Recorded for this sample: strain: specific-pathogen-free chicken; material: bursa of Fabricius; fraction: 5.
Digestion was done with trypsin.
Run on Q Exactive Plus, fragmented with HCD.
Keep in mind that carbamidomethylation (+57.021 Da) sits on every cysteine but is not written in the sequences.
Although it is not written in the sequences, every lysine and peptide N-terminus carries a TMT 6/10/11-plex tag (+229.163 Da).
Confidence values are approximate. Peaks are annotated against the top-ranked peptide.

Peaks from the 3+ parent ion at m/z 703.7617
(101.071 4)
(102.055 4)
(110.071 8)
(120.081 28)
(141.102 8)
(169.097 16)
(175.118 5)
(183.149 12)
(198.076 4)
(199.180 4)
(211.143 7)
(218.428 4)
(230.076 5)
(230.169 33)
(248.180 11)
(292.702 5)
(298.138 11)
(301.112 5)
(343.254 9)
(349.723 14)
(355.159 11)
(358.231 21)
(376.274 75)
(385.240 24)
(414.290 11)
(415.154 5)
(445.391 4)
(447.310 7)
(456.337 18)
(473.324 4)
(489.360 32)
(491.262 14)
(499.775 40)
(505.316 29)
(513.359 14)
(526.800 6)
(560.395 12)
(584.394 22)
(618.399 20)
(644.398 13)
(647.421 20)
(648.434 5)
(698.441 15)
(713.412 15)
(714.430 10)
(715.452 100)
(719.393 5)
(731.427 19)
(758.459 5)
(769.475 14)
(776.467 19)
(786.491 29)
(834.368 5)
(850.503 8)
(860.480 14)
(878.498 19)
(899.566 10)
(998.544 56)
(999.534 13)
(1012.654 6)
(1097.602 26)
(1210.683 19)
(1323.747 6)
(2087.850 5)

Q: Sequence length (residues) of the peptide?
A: The peptide is 15 residues long.

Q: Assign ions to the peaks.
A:
- y1 +K, 376.274
- y2 +E, 505.316
- y3 +L, 618.399
- y4 +P, 715.452
- y4²⁺, 358.231
- y5 +A, 786.491
- y6 +I, 899.566
- y7 +L, 1012.654
- b1 +L, 343.254
- b2 +I, 456.337
- b3 +Q, 584.394
- b4 +N, 698.441
- b5 +A, 769.475
- b7 +ND, 998.544
- b8 +V, 1097.602
- b9 +L, 1210.683
- y5-NH3²⁺, 385.240
- AP-CO internal, 141.102
- AP internal, 169.097
- PL-CO internal, 183.149
- PL internal, 211.143
- ND internal, 230.076
- AND internal, 301.112
- NAND internal, 415.154
- imm. Q, 101.071
- imm. E, 102.055
- intact tag, 230.169

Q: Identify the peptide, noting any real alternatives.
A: LIQNANDVLIAPLEK (prob. 99%)
Likely interfering peptide: IAVMSFPAEGVESAIK (3+, m/z 703.07): b2 414.290, y2 489.360, b3 513.359, y3 560.395, b4 644.398, b5 731.427, y5 776.467, b6 878.498